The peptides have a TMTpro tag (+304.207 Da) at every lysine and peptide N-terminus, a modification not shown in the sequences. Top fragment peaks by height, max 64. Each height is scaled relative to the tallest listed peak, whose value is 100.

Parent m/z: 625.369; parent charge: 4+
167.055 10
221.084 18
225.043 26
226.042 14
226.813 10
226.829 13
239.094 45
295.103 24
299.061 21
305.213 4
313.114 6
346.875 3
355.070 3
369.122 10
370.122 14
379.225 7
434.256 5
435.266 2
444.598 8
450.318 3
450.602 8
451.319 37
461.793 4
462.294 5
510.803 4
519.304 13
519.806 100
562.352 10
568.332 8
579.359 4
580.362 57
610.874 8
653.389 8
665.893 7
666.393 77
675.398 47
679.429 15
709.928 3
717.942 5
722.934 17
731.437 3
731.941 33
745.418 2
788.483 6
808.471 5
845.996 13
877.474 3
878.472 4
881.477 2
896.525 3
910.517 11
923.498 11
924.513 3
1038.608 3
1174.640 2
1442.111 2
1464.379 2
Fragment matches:
* 451.319 = y1
* 580.362 = y2
* 679.429 = y3
* 808.471 = y4
* 923.498 = y5
* 434.256 = b1
* 462.294 = b3^2+
* 1038.608 = b4
* 519.806 = b4^2+
* 568.332 = b5^2+
* 675.398 = b7^2+
* 731.941 = b8^2+
* 788.483 = b9^2+
* 845.996 = b10^2+
* 910.517 = b11^2+
* 562.352 = y2-H2O
* 510.803 = b4-H2O^2+
* 666.393 = b7-H2O^2+
* 722.934 = b8-H2O^2+
* 653.389 = int. PLTLID
* 305.213 = whole tag
First choice: EGKDPLTLIDEVEK (secure)
PTMs: only the fixed ones
Calculated mass: 2497.4461 Da
Explained intensity: 60%
Source protein: Peptide chain release factor 3 (prfC, Q6ML87)
Location: 148-161
Species: Bdellovibrio bacteriovorus
Order not fixed by the main ion series: G2-K3, L6-T7

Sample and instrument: The sample was prepared from Bdellovibrio bacteriovorus HD100. Recorded for this sample: strain: HD100 and K-12 MG1655; material: cell pellet; genotype: wild type; medium: Ca/HEPES buffer. Digestion: trypsin. The spectra were recorded on Orbitrap Fusion Lumos.